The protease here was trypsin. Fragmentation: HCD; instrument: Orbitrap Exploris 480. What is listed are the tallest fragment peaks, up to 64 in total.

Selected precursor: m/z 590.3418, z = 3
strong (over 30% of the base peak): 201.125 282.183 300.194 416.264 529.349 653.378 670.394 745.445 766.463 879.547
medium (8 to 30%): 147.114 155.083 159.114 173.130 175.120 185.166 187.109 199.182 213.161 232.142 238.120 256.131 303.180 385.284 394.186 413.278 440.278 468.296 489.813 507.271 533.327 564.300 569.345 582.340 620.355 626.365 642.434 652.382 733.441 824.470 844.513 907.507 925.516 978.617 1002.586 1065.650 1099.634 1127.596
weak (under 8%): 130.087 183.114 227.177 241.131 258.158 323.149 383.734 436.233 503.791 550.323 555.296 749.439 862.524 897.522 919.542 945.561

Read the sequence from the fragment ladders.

A precursor at m/z 590.3418 with charge 3+ means a neutral mass of 1768.004 Da.

Series: y; read from: C-terminus; start: water plus a proton (19.018):
y1 175.120: +156.102 = R
y2 232.142: +57.022 = G
y3 303.180: +71.038 = A
y4 416.264: +113.084 = L/I
y5 529.349: +113.085 = L/I
y6 642.434: +113.085 = L/I
y7 745.445: +103.011 = C
y8 844.513: +99.068 = V
y9 945.561: +101.048 = T
y10 1002.586: +57.025 = G
y11 1099.634: +97.048 = P
Remainder from the last y ion to MH+: 669.38 = residues left unassigned

b series read N-terminus first; origin at a proton (1.007):
b2 258.158: +257.151 = a gap, perhaps E + K, or R + T
b ion 569.345: +311.187 = residues left unassigned
b ion 670.394: +101.049 = T
b ion 824.470: +154.076 = a gap, perhaps G + P
b ion 925.516: +101.046 = T
b ion 1127.596: +202.080 = a gap, perhaps A + M, or T + T

Sequence with mass gaps: {257.151}{311.187}TPGTVCLLLAGR. L is written for L/I.

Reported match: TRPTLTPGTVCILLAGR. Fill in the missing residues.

257.151 = TR (calculated 257.149)
311.187 = PTL (calculated 311.185)
Total: 1768.003 Da calculated, 1768.004 Da from the precursor.

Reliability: secure
Peak identities:
y1: 175.12
y2: 232.14
internal TPG-H2O: 238.12
b2-NH3: 241.13
internal TPG: 256.13
b2: 258.16
y3: 303.18
y4: 416.26
internal RPTL: 468.30
b10-H2O^2: 503.79
y5: 529.35
y11^2: 550.32
b11-H2O^2: 555.30
b11^2: 564.30
b5: 569.35
y6: 642.43
b6-H2O: 652.38
b6: 670.39
y7: 745.45
b7-H2O: 749.44
b8: 824.47
y8: 844.51
a9: 897.52
b9-H2O: 907.51
b9: 925.52
y9: 945.56
y10: 1002.59
y11: 1099.63
b11: 1127.60